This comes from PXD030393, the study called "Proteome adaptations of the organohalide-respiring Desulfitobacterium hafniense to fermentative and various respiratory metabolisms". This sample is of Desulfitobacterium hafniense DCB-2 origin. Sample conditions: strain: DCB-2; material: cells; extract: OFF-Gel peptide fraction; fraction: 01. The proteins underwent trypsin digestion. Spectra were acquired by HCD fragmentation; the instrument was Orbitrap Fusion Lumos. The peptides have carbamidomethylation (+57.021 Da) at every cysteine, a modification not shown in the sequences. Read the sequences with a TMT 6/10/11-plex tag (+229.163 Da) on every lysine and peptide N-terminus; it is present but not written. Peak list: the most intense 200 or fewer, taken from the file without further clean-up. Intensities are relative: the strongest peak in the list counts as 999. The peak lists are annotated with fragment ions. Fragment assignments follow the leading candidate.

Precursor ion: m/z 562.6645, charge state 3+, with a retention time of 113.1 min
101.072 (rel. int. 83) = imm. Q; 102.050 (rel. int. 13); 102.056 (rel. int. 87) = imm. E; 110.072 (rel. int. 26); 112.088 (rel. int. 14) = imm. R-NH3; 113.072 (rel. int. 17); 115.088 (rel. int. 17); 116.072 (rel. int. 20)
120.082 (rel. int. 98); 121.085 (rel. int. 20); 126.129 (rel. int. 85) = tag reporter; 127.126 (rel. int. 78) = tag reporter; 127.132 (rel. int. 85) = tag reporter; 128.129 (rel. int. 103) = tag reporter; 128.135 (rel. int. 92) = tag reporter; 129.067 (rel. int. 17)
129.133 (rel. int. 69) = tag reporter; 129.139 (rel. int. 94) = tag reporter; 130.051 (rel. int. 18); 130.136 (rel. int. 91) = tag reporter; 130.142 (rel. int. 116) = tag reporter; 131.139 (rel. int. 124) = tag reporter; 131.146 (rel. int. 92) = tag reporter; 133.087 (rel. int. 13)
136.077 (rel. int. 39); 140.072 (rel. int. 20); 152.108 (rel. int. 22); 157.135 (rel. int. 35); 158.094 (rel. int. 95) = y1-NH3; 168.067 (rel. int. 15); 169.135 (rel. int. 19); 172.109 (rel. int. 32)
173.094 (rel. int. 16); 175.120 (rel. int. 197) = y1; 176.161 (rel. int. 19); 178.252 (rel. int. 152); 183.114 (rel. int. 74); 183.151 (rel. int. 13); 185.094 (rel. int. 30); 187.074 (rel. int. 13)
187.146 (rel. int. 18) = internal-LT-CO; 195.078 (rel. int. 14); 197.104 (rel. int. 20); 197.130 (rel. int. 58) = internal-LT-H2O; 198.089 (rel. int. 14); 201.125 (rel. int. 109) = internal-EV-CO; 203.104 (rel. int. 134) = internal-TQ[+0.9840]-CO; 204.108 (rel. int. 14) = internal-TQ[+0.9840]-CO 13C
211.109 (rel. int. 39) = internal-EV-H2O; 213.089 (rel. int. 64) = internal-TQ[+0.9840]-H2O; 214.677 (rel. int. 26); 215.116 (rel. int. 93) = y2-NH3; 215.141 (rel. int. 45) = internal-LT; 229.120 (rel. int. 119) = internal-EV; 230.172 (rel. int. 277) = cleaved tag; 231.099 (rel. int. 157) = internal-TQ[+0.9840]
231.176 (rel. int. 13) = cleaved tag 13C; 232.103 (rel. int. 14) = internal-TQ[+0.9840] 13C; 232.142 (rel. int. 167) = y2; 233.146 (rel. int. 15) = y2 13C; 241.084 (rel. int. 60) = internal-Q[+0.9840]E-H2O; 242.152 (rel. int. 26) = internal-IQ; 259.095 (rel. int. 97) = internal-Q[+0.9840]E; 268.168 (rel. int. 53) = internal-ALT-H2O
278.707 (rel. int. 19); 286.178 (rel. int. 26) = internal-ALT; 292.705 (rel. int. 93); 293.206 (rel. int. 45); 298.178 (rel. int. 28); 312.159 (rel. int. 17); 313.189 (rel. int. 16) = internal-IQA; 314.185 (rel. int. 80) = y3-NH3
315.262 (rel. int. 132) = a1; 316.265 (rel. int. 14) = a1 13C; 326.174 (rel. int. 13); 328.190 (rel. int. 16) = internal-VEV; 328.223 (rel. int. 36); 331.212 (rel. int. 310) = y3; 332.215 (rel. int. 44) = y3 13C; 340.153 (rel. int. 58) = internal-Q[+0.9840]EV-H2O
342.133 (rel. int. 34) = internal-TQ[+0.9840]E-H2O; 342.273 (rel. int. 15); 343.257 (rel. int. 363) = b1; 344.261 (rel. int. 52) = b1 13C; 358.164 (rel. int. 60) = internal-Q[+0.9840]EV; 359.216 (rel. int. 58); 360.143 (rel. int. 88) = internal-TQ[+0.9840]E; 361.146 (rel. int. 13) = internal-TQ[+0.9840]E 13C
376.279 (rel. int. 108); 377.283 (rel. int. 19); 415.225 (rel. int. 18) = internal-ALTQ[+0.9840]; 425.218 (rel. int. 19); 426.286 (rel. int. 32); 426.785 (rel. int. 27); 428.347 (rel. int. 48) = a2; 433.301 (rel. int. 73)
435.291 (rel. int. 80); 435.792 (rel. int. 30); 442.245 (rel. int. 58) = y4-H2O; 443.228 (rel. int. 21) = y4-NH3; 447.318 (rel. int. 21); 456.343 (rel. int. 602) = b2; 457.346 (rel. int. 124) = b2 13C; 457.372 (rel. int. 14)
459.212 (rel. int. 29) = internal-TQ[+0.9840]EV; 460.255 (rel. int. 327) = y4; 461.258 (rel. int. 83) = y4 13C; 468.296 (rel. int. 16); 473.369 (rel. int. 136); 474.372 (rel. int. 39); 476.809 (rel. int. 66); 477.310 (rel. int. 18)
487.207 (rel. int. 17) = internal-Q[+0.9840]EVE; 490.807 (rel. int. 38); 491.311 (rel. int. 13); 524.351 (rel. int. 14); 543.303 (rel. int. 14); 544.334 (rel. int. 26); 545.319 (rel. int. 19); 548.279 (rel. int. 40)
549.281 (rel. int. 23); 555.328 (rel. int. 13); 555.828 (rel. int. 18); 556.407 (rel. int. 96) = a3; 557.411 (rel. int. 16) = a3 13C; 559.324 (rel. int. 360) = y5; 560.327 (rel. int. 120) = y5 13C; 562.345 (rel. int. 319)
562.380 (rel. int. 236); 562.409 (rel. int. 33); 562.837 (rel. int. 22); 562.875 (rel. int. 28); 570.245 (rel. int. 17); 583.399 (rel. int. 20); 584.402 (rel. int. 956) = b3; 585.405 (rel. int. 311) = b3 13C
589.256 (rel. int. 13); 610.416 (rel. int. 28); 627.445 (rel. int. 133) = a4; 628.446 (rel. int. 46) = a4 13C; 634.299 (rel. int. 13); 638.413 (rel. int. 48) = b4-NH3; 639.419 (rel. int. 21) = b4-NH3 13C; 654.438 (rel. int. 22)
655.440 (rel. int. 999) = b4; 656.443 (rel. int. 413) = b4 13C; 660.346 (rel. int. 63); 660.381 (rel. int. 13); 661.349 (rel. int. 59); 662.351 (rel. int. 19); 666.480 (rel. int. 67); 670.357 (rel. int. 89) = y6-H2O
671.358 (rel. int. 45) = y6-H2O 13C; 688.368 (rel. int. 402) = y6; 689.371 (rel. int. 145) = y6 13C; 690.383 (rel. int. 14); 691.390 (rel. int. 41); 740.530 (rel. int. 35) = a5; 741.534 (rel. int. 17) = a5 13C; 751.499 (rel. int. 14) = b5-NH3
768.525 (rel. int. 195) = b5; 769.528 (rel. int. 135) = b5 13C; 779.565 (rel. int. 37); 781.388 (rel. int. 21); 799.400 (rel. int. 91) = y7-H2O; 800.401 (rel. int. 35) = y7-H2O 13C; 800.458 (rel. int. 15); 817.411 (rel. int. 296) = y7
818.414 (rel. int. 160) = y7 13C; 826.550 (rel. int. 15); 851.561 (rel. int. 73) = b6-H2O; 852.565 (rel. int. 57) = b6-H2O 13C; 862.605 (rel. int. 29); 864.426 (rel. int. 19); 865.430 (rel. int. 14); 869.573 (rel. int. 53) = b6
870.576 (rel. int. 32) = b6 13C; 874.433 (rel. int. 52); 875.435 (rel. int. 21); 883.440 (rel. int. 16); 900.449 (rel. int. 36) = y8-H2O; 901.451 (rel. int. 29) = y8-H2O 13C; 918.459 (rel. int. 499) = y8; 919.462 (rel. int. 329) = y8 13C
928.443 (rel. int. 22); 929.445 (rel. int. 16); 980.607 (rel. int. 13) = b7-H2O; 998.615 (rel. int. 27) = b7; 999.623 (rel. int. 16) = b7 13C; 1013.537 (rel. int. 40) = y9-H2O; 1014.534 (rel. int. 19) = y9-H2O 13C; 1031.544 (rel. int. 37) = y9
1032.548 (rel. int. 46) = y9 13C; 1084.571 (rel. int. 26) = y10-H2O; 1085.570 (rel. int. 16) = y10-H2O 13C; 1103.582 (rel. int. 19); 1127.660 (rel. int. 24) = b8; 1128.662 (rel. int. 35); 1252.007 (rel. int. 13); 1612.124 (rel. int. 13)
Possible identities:
- IIQALTQ[+0.9840]EVEVGR (secure)
PTMs: deamidation on Q7
Share of listed intensity explained: 78%
Bonds covered: 12 of 12
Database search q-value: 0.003
From protein: Polyribonucleotide nucleotidyltransferase (pnp, B8FR00)
Taxon: Desulfitobacterium hafniense
Precursor neutral mass: 1684.972 Da
Order not fixed by the main ion series: none